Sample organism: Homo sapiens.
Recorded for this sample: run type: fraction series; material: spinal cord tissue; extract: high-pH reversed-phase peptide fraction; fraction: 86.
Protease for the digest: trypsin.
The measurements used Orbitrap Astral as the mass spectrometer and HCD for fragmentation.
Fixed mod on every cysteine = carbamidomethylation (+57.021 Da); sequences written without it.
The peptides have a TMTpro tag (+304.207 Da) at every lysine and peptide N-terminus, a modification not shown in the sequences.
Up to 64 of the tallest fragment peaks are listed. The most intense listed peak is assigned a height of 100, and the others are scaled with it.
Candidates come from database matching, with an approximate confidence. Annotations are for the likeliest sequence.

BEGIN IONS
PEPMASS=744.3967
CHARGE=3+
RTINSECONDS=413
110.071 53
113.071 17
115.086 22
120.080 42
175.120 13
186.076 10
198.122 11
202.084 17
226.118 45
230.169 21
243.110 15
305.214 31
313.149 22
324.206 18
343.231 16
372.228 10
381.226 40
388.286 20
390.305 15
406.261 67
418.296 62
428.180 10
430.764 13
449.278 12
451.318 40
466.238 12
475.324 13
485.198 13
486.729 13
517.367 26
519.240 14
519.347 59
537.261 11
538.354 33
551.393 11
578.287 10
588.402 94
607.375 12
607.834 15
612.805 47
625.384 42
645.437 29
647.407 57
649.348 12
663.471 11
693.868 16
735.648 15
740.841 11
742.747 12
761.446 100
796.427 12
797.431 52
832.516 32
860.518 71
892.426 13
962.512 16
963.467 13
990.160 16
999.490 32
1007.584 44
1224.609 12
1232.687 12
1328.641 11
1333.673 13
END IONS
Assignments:
ion	m/z
y(1) +K	451.318
y(2) +S	538.354
y(3) +S	625.384
y(5) +GD	797.431
y(7) +SD	999.490
y(9) +PQ	1224.609
y(9) 2+	612.805
b(1) +T	406.261
b(2) +I	519.347
b(3) +Q	647.407
b(4) +N	761.446
b(5) +V	860.518
b(6) +F	1007.584
b(8) +PQ	1232.687
y(3)-H2O	607.375
a(5)	832.516
internal PQ-CO	198.122
internal PQ	226.118
internal QN	243.110
internal PQS	313.149
internal PQSD	428.180
internal PQSDG	485.198
imm(F)	120.080
cleaved tag	305.214
First choice: TIQNVFPQSDGDSSK, confident
PTMs: only the fixed ones
Formula: C84[13C]14H157N21[15N]4O33
Calculated monoisotopic mass: 2230.1727 Da
Error: -2.0 ppm
Protein match: Heat shock 70 kDa protein 4L (HSPA4L, O95757)
Observed mass: 2230.168 Da
Order not shown by the fragments: P7-Q8, S9-D10, G11-D12